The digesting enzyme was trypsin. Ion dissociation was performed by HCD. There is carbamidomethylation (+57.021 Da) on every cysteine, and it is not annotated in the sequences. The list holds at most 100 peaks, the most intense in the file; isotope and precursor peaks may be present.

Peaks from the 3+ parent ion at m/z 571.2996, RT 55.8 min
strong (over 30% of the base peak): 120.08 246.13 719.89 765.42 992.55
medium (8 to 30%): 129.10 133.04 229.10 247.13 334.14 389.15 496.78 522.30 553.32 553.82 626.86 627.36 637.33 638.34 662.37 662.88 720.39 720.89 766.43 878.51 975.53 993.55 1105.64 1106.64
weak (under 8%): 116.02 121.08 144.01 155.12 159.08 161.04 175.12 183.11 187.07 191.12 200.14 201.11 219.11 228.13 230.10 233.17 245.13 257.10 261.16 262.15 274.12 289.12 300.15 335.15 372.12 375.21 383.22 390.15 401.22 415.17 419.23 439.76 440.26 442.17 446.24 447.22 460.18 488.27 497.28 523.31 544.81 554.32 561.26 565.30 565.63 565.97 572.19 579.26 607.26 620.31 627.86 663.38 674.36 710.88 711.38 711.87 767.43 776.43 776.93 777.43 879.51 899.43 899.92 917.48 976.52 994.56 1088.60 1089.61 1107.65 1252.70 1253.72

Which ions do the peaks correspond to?
175.12 = y1 +R, 262.15 = y2 +S, 522.30 = y4 +FI, 637.33 = y5 +D, 765.42 = y6 +K, 383.22 = y6(2+), 878.51 = y7 +L, 992.55 = y8 +N, 496.78 = y8(2+), 1105.64 = y9 +L, 553.32 = y9(2+), 1252.70 = y10 +F, 626.86 = y10(2+), 662.37 = y11(2+) +A, 719.89 = y12(2+) +D, 776.43 = y13(2+) +L, 274.12 = b2 +CL, 389.15 = b3 +D, 460.18 = b4 +A, 607.26 = b5 +F, 245.13 = y2-17, 620.31 = y5-17, 975.53 = y8-17, 488.27 = y8-17(2+), 544.81 = y9-17(2+), 711.38 = y12-17(2+), 442.17 = b4-18, 133.04 = a1, 246.13 = a2, 579.26 = a5, 565.30 = precursor-18(3+), 159.08 = internal-DA-28, 187.07 = internal-DA, 191.12 = internal-AF-28, 200.14 = internal-LN-28, 219.11 = internal-AF, 228.13 = internal-LN, 233.17 = internal-FL-28, 261.16 = internal-FL, 300.15 = internal-LDA, 334.14 = internal-DAF, 446.24 = internal-AFLN, 447.22 = internal-LDAF, 120.08 = imm F, 121.08 = imm F+i, 247.13 = a2+i, 335.15 = internal-DAF+i, 390.15 = b3+i, 497.28 = y8(2+)+i, 523.31 = y4+i, 553.82 = y9(2+)+i, 554.32 = y9(2+)+2i, 565.63 = precursor-18(3+)+i, 565.97 = precursor-18(3+)+2i, 627.36 = y10(2+)+i, 627.86 = y10(2+)+2i, 638.34 = y5+i, 662.88 = y11(2+)+i, 663.38 = y11(2+)+2i, 720.39 = y12(2+)+i, 720.89 = y12(2+)+2i, 766.43 = y6+i, 767.43 = y6+2i, 776.93 = y13(2+)+i, 777.43 = y13(2+)+2i, 879.51 = y7+i, 976.52 = y8-17+i, 993.55 = y8+i, 994.56 = y8+2i, 1106.64 = y9+i, 1107.65 = y9+2i

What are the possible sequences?
CLDAFLNLKDFISR
How sure: confident, 99%

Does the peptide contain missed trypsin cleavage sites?
1 in total, after K9.

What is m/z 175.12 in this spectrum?
m/z 175.12 is due to y1, that is, the last residue (R), charge 1+.

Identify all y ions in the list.
y1, y2, y4, y5, y6, y7, y8, y9, y10, y11, y12 and y13.